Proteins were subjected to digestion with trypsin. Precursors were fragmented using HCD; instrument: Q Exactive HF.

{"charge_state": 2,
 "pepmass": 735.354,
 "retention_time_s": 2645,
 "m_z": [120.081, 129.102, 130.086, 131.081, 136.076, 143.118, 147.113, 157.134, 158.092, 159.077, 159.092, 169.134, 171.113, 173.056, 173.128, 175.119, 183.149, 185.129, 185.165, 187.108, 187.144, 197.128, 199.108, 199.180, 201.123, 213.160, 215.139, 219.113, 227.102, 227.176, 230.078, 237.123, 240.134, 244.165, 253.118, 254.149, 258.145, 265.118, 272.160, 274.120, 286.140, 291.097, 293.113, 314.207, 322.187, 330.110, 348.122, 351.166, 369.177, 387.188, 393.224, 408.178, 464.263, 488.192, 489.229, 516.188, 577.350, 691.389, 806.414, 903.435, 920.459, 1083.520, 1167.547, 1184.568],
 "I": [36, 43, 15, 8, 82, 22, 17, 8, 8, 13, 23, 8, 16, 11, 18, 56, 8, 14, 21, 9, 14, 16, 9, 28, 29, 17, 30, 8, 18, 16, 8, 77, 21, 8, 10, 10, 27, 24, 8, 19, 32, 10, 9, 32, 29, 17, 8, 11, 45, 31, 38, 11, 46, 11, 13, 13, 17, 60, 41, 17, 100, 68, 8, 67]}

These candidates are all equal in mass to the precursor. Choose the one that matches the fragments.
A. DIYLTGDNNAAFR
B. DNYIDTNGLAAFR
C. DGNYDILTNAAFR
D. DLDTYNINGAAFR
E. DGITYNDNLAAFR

E.

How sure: very strong
Peak labels: 120.081 -> immonium F | 136.076 -> immonium Y | 143.118 -> GI-CO internal | 157.134 -> LA-CO internal | 158.092 -> y1-NH3 | 171.113 -> GI internal | 173.056 -> b2 | 175.119 -> y1 | 185.129 -> LA internal | 187.144 -> IT-CO internal | 197.128 -> IT-H2O internal | 215.139 -> IT internal | 219.113 -> AF internal | 230.078 -> ND internal | 237.123 -> TY-CO internal | 254.149 -> GIT-H2O internal | 258.145 -> a3 | 265.118 -> TY internal | 272.160 -> GIT internal | 286.140 -> b3 | 322.187 -> y2 | 369.177 -> b4-H2O | 387.188 -> b4 | 393.224 -> y3 | 464.263 -> y4 | 577.350 -> y5 | 691.389 -> y6 | 806.414 -> y7 | 903.435 -> y8-NH3 | 920.459 -> y8 | 1083.520 -> y9 | 1167.547 -> y10-NH3 | 1184.568 -> y10